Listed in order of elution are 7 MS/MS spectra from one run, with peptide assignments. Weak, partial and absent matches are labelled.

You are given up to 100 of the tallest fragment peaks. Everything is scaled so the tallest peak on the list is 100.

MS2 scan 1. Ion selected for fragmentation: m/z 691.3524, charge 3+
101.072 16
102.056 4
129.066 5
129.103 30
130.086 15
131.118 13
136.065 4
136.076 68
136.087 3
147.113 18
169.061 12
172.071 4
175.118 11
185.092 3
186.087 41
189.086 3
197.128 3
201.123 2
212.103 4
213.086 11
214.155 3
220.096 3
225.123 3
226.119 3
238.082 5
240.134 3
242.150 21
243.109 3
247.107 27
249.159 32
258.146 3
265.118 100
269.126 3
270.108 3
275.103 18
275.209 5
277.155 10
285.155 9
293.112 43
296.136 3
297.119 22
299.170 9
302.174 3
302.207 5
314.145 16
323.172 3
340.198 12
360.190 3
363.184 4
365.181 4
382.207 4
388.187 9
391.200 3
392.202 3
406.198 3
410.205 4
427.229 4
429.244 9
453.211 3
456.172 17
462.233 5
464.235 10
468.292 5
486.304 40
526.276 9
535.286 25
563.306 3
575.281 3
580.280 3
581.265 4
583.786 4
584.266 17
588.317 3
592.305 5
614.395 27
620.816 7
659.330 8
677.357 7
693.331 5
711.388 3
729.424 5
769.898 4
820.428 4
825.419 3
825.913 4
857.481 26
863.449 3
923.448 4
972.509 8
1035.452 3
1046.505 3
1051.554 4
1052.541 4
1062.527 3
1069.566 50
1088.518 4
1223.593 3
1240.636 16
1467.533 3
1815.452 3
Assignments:
101.072  imm(Q)
102.056  a(1)
129.066  int. GA
129.103  y(1)-H2O
130.086  y(1)-NH3
136.076  imm(Y)
147.113  y(1)
172.071  int. GN
185.092  int. PD-CO
186.087  int. QG
212.103  int. NP
213.086  int. PD
214.155  int. LQ-CO
242.150  int. LQ
249.159  int. YL-CO
265.118  a(2)
269.126  int. GNP
270.108  int. PDG
275.103  b(2)-H2O
275.209  y(2)
277.155  int. YL
285.155  int. IGN
293.112  b(2)
299.170  int. LQG
314.145  int. QGQ
340.198  int. KPN
382.207  int. IGNP
388.187  b(3)-H2O
406.198  b(3)
427.229  int. LQGQ
429.244  y(8)++
456.172  int. PDGAD
462.233  int. YLQG
468.292  y(4)-H2O
486.304  y(4)
526.276  y(10)-H2O++
535.286  y(10)++
583.786  y(11)-NH3++
584.266  int. PDGADK
592.305  y(11)++
614.395  y(5)
620.816  y(12)++
677.357  y(13)++
729.424  y(6)
769.898  y(15)++
825.419  y(16)-NH3++
857.481  y(8)
972.509  y(9)
1051.554  y(10)-H2O
1052.541  y(10)-NH3
1069.566  y(10)
1223.593  y(12)-NH3
1240.636  y(12)
Call: EYLQGQIGNPDGADKPNKK - almost certain
Error: +0.9 ppm

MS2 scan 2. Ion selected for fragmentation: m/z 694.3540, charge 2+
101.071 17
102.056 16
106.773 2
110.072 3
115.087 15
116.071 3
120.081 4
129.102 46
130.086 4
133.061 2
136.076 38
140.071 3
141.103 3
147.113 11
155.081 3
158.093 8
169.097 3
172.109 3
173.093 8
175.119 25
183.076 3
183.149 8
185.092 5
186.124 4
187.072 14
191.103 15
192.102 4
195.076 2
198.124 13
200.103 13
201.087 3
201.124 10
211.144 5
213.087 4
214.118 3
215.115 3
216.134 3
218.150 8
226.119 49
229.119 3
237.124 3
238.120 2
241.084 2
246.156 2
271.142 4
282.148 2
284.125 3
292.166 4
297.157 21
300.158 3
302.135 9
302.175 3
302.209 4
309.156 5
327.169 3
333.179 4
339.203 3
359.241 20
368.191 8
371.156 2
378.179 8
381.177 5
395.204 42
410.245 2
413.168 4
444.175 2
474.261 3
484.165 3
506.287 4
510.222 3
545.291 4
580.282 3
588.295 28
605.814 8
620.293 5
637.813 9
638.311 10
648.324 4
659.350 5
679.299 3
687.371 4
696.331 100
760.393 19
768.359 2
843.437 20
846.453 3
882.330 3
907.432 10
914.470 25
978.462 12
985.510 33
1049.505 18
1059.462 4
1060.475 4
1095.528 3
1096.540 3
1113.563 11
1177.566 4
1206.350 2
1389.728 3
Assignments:
101.071  imm(Q)
158.093  y(1)-NH3
175.119  y(1)
183.149  a(2)
211.144  b(2)
246.156  y(2)
339.203  b(3)
359.241  y(3)
580.282  y(11)-H2O++
605.814  y(12)-CH4SO++
637.813  y(12)++
638.311  y(12)++ iso1
659.350  y(6)
760.393  y(7)
843.437  y(8)-CH4SO
907.432  y(8)
914.470  y(9)-CH4SO
978.462  y(9)
985.510  y(10)-CH4SO
1049.505  y(10)
1113.563  y(11)-CH4SO
1177.566  y(11)
Call: IPQAAM[Oxidation]TNADLAR - almost certain
Error: +0.6 ppm

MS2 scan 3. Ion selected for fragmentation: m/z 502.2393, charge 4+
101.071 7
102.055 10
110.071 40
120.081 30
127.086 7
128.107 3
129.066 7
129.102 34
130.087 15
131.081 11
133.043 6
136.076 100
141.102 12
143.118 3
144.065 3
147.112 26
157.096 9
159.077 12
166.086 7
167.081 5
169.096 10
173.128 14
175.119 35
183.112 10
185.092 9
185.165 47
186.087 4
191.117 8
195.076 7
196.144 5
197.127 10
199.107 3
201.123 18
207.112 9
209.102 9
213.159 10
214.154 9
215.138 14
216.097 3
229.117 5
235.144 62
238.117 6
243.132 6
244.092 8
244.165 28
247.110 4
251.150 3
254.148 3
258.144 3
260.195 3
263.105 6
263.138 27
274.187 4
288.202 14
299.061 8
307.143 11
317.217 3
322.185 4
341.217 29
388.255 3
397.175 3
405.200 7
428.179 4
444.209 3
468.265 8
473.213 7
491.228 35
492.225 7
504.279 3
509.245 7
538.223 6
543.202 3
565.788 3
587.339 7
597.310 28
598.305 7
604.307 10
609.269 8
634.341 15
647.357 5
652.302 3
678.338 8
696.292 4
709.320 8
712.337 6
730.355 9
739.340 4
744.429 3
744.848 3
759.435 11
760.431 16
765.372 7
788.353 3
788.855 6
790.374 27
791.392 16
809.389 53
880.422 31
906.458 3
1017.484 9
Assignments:
102.055  imm(E)
110.071  imm(H)
136.076  imm(Y)
175.119  y(1)
216.097  int. SAG
235.144  a(2)
238.117  y(6)+++
244.092  int. AGD
263.138  b(2)
274.187  y(2)
322.185  int. LHA
405.200  y(7)++
428.179  int. PSAGD
468.265  y(4)
473.213  y(13)+++
509.245  y(9)++
543.202  int. PSAGDD
565.788  y(10)++
597.310  y(5)
709.320  y(13)++
712.337  y(6)
744.848  y(14)++
788.353  y(15)++
809.389  y(7)
880.422  y(8)
1017.484  y(9)
Call: VYAPSAGDDLHAPDEGHVR - almost certain
Error: -0.4 ppm

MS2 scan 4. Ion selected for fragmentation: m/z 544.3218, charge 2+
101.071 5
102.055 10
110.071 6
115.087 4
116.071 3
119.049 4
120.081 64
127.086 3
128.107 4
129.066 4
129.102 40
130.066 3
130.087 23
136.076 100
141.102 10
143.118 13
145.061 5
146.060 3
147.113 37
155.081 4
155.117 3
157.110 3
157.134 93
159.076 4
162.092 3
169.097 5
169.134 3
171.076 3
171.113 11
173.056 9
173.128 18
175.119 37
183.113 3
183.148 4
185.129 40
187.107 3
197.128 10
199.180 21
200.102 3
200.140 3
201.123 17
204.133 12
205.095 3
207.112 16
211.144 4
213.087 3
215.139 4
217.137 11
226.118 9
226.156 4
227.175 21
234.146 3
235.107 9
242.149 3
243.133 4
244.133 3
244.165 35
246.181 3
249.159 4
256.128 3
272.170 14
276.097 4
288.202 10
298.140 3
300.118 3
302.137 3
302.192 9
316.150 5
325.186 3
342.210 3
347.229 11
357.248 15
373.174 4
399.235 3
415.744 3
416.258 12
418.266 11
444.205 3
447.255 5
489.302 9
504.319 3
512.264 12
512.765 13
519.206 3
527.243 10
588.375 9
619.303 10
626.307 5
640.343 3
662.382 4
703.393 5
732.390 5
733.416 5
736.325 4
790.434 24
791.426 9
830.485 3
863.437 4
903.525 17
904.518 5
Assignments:
129.102  y(1)-H2O
130.087  y(1)-NH3
147.113  y(1)
157.134  a(2)
185.129  b(2)
242.149  int. VAA
246.181  y(2)
298.140  int. LSD-H2O
302.137  int. SDV
316.150  int. LSD
347.229  y(3)
373.174  int. SDVA
418.266  y(4)
489.302  y(5)
588.375  y(6)
703.393  y(7)
790.434  y(8)
903.525  y(9)
Call: AILSDVAATVK - almost certain
Error: +0.5 ppm

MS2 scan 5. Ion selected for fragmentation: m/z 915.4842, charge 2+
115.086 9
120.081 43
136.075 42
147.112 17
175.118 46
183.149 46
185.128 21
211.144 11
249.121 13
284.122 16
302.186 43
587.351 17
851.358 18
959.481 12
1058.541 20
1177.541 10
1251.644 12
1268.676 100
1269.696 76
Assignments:
120.081  imm(F)
175.118  y(1)
183.149  int. PI-CO
185.128  b(2)
211.144  int. PI
249.121  int. TF
587.351  y(5)
959.481  y(8)
1058.541  y(9)
1251.644  y(11)-NH3
1268.676  y(11)
Call: LAETFPIVQEDILADR - highly likely
Error: -1.8 ppm

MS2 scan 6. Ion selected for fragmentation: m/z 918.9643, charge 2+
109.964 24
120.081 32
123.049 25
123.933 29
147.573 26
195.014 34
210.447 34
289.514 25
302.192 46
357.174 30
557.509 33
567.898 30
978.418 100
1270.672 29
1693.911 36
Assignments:
120.081  imm(F)
357.174  b(3)
978.418  y(8)
Call: LDQLIYIPMPDFESR - about even

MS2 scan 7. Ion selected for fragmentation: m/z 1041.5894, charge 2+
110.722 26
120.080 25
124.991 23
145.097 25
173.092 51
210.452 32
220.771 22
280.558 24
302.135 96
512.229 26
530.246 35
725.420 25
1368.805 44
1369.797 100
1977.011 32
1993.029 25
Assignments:
145.097  a(2)
173.092  b(2)
302.135  b(3)
512.229  b(5)-H2O
530.246  b(5)
1368.805  y(13)
Call: TAELDIAPNATLLAETVVLK - about even

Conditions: Species sampled: Phaeodactylum tricornutum. 20 µg protein stacked in NuPAGE gel, in-gel trypsin digestion, tip-based strong cation exchange into 4 fractions, C18 desalting; nanoLC (Reprosil C18, 140 min gradient) on Q Exactive HF, data-dependent MS/MS. The proteins were cleaved with trypsin. Acquired on Q Exactive HF with HCD.